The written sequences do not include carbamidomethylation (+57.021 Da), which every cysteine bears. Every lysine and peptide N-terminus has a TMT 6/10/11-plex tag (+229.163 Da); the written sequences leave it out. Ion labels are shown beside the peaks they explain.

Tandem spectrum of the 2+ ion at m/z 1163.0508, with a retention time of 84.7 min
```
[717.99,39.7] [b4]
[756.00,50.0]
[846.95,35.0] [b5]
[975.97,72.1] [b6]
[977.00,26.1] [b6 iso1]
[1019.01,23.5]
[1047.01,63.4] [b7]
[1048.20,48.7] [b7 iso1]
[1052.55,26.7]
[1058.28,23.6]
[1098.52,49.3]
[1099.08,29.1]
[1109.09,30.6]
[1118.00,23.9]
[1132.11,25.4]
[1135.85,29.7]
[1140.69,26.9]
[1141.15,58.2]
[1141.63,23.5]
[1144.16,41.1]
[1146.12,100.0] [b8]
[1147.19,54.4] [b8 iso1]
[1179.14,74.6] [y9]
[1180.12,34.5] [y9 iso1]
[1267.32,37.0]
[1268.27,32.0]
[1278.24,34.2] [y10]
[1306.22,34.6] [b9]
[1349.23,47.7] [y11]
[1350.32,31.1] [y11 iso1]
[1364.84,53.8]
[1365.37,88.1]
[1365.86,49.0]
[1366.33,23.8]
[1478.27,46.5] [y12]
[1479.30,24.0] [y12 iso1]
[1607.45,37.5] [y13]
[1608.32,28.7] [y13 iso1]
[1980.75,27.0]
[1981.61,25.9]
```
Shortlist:
1. DLMEEEAVCLQMLEETR: 90%
Modifications: only the fixed ones; Formula: C93[13C]4H162N23[15N]O35S3; Share of listed intensity explained: 51%; Bonds covered: 6 of 16; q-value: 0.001; Protein's organism: Homo sapiens; Measured neutral mass: 2324.087 Da

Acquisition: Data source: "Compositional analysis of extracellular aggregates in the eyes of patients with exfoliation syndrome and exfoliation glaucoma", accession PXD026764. Source organism: Homo sapiens. Experimental condition: material: lens capsule; fraction: 21% acetonitrile elution step. Protease for the digest: trypsin. Instrument and fragmentation method: Orbitrap Fusion, CID. The fragment scans are low resolution (about ±0.5 m/z).